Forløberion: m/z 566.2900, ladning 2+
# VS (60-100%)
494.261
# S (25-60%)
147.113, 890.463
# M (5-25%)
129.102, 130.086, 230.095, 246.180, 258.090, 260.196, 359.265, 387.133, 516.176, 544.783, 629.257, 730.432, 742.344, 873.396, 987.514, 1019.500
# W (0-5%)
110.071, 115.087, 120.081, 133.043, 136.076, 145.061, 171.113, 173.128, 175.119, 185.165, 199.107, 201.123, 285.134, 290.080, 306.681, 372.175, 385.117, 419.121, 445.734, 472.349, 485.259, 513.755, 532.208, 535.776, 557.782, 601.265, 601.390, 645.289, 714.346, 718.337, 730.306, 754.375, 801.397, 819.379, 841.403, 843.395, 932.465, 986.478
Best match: [+43.0058]-TPC[+57.0215]EEILVK (prob. 99%)
Chemical formula: C48H82N12O17S
Calculated mass: 1130.5642 Da
Organism: Homo sapiens
Observed mass: 1130.565 Da
Stretches of unproven order: none
Peak annotations: 147.113 (y1), 246.180 (y2), 359.265 (y3), 472.349 (y4), 601.390 (y5), 730.432 (y6), 890.463 (y7), 445.734 (y7^2), 987.514 (y8), 494.261 (y8^2), 145.061 (b1), 129.102 (y1-H2O), 130.086 (y1-NH3), 485.259 (y8-H2O^2), 230.095 (int. PC[+57.0215]-CO), 258.090 (int. PC[+57.0215]), 290.080 (int. C[+57.0215]E), 372.175 (int. EEI), 387.133 (int. PC[+57.0215]E), 419.121 (int. C[+57.0215]EE), 516.176 (int. PC[+57.0215]EE), 532.208 (int. C[+57.0215]EEI), 629.257 (int. PC[+57.0215]EEI), 742.344 (int. PC[+57.0215]EEIL), 133.043 (imm(C(cam)))

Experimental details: Biological source: Homo sapiens. Recorded for this sample: fraction: 08. The protein sample was treated with trypsin for digestion. The method of fragmentation was HCD.